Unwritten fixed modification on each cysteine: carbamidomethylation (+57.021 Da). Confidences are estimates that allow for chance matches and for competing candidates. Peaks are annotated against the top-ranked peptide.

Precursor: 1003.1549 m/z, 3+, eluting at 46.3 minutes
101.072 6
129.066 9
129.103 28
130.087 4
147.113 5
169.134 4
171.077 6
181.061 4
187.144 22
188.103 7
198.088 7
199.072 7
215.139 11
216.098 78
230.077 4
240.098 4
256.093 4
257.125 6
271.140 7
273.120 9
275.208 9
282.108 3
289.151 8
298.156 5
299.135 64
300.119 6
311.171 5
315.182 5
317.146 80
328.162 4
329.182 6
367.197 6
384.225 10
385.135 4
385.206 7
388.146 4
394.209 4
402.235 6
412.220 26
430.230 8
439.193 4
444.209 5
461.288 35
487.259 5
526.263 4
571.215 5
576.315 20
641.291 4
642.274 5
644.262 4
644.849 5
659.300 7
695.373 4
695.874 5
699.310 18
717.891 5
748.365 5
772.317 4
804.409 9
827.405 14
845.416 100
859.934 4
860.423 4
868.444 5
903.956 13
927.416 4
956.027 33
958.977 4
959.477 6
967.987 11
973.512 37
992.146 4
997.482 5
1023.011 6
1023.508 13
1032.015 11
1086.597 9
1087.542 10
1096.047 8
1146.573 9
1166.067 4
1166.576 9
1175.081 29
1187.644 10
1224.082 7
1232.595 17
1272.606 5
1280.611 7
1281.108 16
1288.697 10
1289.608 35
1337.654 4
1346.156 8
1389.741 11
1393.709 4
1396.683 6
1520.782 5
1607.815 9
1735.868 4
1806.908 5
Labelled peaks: 147.113 (y1 +K), 275.208 (y2 +K), 461.288 (y3 +W), 576.315 (y4 +D), 748.365 (y6 +GD), 845.416 (y7 +P), 973.512 (y8 +K), 487.259 (y8++), 1086.597 (y9 +I), 1187.644 (y10 +T), 1288.697 (y11 +T), 644.849 (y11++), 1389.741 (y12 +T), 695.373 (y12++), 1520.782 (y13 +M), 1607.815 (y14 +S), 804.409 (y14++), 1735.868 (y15 +Q), 868.444 (y15++), 1806.908 (y16 +A), 903.956 (y16++), 967.987 (y17++ +Q), 1032.015 (y18++ +Q), 1096.047 (y19++ +Q), 1146.573 (y20++ +T), 1175.081 (y21++ +G), 1232.595 (y22++ +N(deam)), 1289.608 (y23++ +N), 1346.156 (y24++ +I), 1396.683 (y25++ +T), 216.098 (b2 +TN), 317.146 (b3 +T), 430.230 (b4 +I), 659.300 (b6 +NN(deam)), 129.103 (y1-H2O), 130.087 (y1-NH3), 827.405 (y7-H2O), 859.934 (y15-NH3++), 958.977 (y17-H2O++), 959.477 (y17-NH3++), 1023.011 (y18-H2O++), 1023.508 (y18-NH3++), 1087.542 (y19-NH3++), 1166.067 (y21-H2O++), 1166.576 (y21-NH3++), 1224.082 (y22-NH3++), 1280.611 (y23-H2O++), 1281.108 (y23-NH3++), 1337.654 (y24-NH3++), 198.088 (b2-H2O), 199.072 (b2-NH3), 299.135 (b3-H2O), 300.119 (b3-NH3), 412.220 (b4-H2O), 526.263 (b5-H2O), 641.291 (b6-H2O), 642.274 (b6-NH3), 927.416 (b9-H2O), 188.103 (a2), 289.151 (a3), 402.235 (a4), 997.482 (precursor-NH3+++), 187.144 (internal-TI-CO), 215.139 (internal-TI), 230.077 (internal-NN(deam)), 257.125 (internal-QQ), 311.171 (internal-NTI-H2O), 315.182 (internal-WK), 328.162 (internal-QQA), 329.182 (internal-NTI), 385.135 (internal-PGDD), 388.146 (internal-NN(deam)GT), 444.209 (internal-TINN(deam)), 571.215 (internal-PGDDW), 699.310 (internal-PGDDWK), 101.072 (Imm-Q), 695.874 (y12++ M+1)
Proposed peptide: TNTINN(deam)GTQQQAQSMTTTIKPGDDWKK
Estimated confidence: firm
Next best: none
PTMs: deamidation on N6 | Chemical formula: C125H203N37O47S | Monoisotopic mass: 3006.4353 Da | Precursor error: +2.5 ppm | Bonds covered: 24 of 26 | Protein: Probable ATP-dependent RNA helicase DDX6 (DDX6, P26196) | Residues whose order the peaks leave open: T1-N2, G22-D23

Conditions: Origin (species): Homo sapiens. The sample: material: bladder tissue; method: LC-MS/MS, Q Exactive HF. Fragmentation was carried out by HCD.